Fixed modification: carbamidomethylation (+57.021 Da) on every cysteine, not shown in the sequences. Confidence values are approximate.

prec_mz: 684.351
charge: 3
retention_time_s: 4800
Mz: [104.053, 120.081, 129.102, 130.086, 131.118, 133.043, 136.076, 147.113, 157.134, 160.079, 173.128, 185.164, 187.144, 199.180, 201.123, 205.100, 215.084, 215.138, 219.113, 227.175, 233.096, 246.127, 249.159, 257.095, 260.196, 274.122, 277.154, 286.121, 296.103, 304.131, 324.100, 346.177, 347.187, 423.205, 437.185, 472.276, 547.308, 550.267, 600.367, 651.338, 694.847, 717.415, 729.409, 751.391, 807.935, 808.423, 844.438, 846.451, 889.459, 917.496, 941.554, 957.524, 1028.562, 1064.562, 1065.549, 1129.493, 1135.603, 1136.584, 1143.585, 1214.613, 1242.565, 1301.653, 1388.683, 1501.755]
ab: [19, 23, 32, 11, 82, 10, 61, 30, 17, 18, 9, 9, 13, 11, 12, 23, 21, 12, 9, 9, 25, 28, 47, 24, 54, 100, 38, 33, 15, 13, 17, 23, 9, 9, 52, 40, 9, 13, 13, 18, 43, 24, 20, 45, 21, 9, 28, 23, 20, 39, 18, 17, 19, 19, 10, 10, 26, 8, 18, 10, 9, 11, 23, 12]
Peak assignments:
129.102,y1-H2O
130.086,y1-NH3
133.043,immonium C(cam)
136.076,immonium Y
147.113,y1
173.128,internal LS-CO
199.180,internal IL-CO
201.123,internal LS
227.175,internal IL
246.127,a2
249.159,internal YI-CO
260.196,y2
274.122,b2
277.154,internal YI
296.103,internal CY-CO
324.100,internal CY
437.185,b3
472.276,y4
550.267,b4
600.367,y5
651.338,y12^2
694.847,y13^2
729.409,y6
751.391,y14^2
807.935,y15^2
844.438,y7
889.459,y16^2
957.524,y8
1028.562,y9
1143.585,y10
1214.613,y11
1301.653,y12
1388.683,y13
1501.755,y14
Ranked matches:
  LCYILSSADALDEKPDLK - very high, 99%
Monoisotopic mass: 2050.0293 Da
Bonds covered: 15 of 17
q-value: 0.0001
Protein match: SH3 domain-containing protein (AXG93_909s1190, A0A176VEG8)
Residues: 353-370
Species: Marchantia polymorpha

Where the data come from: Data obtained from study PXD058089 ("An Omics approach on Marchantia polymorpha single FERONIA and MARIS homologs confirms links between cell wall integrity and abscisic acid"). The sample material stems from Marchantia polymorpha. The sample: run type: fraction series; material: thallus with rhizoids; pooled conditions: Tak-1, Tak-2, Mpfer-1, Mpmri-1; extract: strong cation exchange fractionation; fraction: SCX fraction 7. enzyme=trypsin. The measurements used Q Exactive Plus as the mass spectrometer and HCD for fragmentation.